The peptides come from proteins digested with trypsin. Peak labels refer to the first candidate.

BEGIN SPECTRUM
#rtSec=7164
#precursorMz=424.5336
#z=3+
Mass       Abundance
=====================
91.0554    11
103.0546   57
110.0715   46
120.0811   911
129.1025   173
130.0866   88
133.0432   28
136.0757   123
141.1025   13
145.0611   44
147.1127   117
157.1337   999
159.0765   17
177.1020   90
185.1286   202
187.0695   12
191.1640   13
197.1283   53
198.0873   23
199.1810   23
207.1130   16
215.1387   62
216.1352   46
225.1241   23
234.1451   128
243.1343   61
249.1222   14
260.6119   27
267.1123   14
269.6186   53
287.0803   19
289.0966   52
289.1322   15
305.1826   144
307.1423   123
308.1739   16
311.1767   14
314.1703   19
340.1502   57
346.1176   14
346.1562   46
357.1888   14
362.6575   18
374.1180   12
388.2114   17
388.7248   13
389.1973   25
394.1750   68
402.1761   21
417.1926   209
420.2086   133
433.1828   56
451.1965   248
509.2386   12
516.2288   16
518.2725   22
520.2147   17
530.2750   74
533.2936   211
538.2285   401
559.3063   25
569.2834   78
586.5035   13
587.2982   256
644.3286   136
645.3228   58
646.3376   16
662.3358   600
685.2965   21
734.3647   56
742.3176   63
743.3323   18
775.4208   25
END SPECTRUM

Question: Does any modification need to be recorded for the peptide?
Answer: Yes. What should be reported: carbamidomethylation on C3 and carbamidomethylation on C11.

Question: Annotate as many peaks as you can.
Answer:
* 147.1127 = y1
* 307.1423 = y2
* 394.1750 = y3
* 451.1965 = y4
* 538.2285 = y5
* 269.6186 = y5^2+
* 685.2965 = y6
* 742.3176 = y7
* 346.1562 = b3
* 417.1926 = b4
* 530.2750 = b5
* 587.2982 = b6
* 734.3647 = b7
* 129.1025 = y1-H2O
* 130.0866 = y1-NH3
* 289.1322 = y2-H2O
* 433.1828 = y4-H2O
* 520.2147 = y5-H2O
* 260.6119 = y5-H2O^2+
* 362.6575 = y7-H2O^2+
* 569.2834 = b6-H2O
* 389.1973 = a4
* 145.0611 = SG internal
* 157.1337 = AL-CO internal
* 185.1286 = AL internal
* 289.0966 = GC(+57.02)A internal
* 120.0811 = Imm-F
* 133.0432 = Imm-C(cam)

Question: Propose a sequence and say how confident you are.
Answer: KGC(+57.02)ALGFSGSC(+57.02)K (0.99)

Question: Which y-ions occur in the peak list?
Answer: y1, y2, y3, y4, y5, y6 and y7.